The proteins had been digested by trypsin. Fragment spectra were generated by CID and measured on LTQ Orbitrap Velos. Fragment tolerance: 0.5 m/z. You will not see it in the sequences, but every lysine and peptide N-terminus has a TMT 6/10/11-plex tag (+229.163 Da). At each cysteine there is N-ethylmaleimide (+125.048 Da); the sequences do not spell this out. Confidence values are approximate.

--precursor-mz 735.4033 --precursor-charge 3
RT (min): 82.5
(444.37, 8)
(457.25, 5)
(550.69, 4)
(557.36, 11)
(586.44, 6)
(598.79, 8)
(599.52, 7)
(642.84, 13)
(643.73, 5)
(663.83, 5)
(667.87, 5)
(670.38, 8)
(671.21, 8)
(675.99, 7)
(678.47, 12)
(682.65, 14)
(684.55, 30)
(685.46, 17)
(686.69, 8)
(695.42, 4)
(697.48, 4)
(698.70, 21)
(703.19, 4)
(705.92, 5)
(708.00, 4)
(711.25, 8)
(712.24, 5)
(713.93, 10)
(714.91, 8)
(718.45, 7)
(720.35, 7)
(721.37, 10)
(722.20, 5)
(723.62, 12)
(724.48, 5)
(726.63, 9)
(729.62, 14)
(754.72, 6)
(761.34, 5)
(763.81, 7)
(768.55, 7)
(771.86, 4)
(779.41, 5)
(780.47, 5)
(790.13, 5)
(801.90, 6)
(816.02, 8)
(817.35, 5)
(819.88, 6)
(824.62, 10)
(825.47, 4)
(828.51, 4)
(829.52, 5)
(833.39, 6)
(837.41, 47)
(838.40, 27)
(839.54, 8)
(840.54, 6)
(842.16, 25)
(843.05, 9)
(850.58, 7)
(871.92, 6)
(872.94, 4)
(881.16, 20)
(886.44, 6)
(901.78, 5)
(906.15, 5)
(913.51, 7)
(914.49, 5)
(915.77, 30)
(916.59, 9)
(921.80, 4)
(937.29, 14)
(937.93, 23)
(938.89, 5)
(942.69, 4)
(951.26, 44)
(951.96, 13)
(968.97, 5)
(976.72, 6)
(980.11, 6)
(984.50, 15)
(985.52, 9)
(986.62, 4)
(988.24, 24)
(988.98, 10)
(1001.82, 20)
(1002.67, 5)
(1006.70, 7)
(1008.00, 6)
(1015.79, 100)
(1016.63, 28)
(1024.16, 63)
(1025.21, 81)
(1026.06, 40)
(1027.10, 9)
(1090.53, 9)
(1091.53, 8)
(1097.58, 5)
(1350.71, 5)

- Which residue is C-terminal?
  Arginine, symbol R.

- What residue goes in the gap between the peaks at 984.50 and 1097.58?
  Peak-to-peak difference 113.08; matches leucine or isoleucine (L/I), residue mass 113.08.

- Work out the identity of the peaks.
  837.41 (y7), 824.62 (y13^2), 881.16 (y14^2 +L), 937.93 (y15^2 +I), 444.37 (b2 +TI), 557.36 (b3 +L), 913.51 (b5 +QC), 984.50 (b6 +A), 1097.58 (b7 +L), 684.55 (b9^2 +NR), 768.55 (b11^2 +PA), 842.16 (b12^2 +F), 915.77 (b13^2 +F), 951.26 (b14^2 +A), 1015.79 (b15^2 +E), 1090.53 (y9-NH3), 729.62 (p-H2O^3), 838.40 (y7 M+1), 985.52 (b6 M+1), 1091.53 (y9-NH3 M+1)

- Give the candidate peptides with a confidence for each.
  TILQCALNRPAFFAER
Chance of being right: 0.99
Close rivals: none found